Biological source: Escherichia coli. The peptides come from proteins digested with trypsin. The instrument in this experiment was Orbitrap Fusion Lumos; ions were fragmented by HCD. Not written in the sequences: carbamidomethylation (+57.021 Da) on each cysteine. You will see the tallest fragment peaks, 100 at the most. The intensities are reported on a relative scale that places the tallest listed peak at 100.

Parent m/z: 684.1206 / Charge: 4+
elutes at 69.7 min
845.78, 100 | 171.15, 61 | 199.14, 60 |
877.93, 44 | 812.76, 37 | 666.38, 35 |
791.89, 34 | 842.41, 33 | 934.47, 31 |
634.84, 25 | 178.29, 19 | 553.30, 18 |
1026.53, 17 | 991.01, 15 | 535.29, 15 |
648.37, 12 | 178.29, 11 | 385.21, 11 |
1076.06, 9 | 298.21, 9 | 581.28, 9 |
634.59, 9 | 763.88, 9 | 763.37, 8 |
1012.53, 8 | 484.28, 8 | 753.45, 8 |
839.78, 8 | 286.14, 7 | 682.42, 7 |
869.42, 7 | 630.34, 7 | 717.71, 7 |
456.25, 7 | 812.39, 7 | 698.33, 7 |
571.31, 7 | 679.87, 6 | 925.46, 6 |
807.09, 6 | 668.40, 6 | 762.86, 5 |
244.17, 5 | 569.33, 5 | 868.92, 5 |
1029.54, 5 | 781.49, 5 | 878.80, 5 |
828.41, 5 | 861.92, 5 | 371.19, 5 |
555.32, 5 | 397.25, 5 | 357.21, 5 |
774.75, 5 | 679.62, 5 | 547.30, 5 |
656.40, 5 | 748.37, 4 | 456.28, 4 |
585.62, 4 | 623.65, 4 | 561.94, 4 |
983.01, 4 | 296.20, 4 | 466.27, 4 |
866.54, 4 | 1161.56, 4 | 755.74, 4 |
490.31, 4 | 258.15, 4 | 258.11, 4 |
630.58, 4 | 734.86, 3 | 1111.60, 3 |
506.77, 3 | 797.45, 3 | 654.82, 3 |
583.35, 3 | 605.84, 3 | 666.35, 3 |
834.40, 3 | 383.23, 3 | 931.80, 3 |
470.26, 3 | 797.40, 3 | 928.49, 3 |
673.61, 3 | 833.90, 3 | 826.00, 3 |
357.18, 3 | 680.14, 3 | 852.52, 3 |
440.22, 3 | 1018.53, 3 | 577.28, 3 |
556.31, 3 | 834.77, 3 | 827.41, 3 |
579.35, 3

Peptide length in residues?
It has 27 residues.

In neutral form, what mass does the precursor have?
A neutral mass of 2732.453 Da follows from (m/z − 1.00728) × 4.

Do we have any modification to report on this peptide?
Reportable modification: yes; deamidation on N4.

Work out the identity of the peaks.
547.30 -> y5, 797.45 -> y7, 928.49 -> y8, 1029.54 -> y9, 734.86 -> y13++, 763.37 -> y14++, 791.89 -> y15++, 842.41 -> y16++, 561.94 -> y16+++, 877.93 -> y17++, 585.62 -> y17+++, 934.47 -> y18++, 991.01 -> y19++, 1026.53 -> y20++, 1076.06 -> y21++, 717.71 -> y21+++, 812.76 -> y24+++, 845.78 -> y25+++, 634.59 -> y25++++, 878.80 -> y26+++, 199.14 -> b2, 298.21 -> b3, 470.26 -> b5, 583.35 -> b6, 682.42 -> b7, 753.45 -> b8, 866.54 -> b9, 833.90 -> y16-NH3++, 868.92 -> y17-H2O++, 869.42 -> y17-NH3++, 925.46 -> y18-H2O++, 171.15 -> a2, 679.62 -> p-H2O++++, 679.87 -> p-NH3++++, 286.14 -> int(N[+0.9840]GI), 371.19 -> int(VVN[+0.9840]G), 385.21 -> int(VN[+0.9840]GI), 634.84 -> y25++++ isotope, 763.88 -> y14++ isotope, 834.40 -> y16-NH3++ isotope

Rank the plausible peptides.
VVVN[+0.9840]GIVALLATGGSTNHTMHLVAMAR
Confidence in the match: strong, 95%
Other contenders: none found